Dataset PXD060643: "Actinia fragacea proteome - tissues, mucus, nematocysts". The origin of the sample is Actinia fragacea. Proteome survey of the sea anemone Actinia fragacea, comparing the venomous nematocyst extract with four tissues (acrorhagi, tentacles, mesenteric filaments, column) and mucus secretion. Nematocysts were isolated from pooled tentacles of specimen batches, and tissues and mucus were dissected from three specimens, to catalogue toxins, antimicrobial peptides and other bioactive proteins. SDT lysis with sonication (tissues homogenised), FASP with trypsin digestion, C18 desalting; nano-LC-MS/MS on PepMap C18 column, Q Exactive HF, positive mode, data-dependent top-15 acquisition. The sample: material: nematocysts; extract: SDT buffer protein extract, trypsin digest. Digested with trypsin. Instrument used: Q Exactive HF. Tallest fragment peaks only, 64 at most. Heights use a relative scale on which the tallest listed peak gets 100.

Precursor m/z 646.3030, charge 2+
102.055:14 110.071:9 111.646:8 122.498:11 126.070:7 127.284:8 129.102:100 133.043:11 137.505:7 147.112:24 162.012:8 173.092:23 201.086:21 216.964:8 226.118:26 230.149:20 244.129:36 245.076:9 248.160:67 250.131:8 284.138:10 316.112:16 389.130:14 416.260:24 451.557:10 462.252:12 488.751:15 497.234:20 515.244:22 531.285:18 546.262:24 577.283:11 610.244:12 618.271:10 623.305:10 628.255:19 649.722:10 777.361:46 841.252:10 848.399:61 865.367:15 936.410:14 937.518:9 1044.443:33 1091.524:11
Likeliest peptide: AEDKAAEDVDTK (99%)
Modified residues: none
Elemental formula: C52H86N14O24
Error: -1.9 ppm
Matched intensity: 66%
Backbone bonds with an ion: 8 of 11
Assigned peaks: 102.055 [immonium E], 129.102 [y1-H2O], 147.112 [y1], 173.092 [a2], 201.086 [b2], 230.149 [y2-H2O], 244.129 [internal DK], 245.076 [internal ED], 248.160 [y2], 316.112 [b3], 462.252 [y4], 488.751 [y9 2+], 497.234 [b5-H2O], 515.244 [b5], 546.262 [y10 2+], 577.283 [y5], 777.361 [y7], 848.399 [y8], 1044.443 [b10], 1091.524 [y10]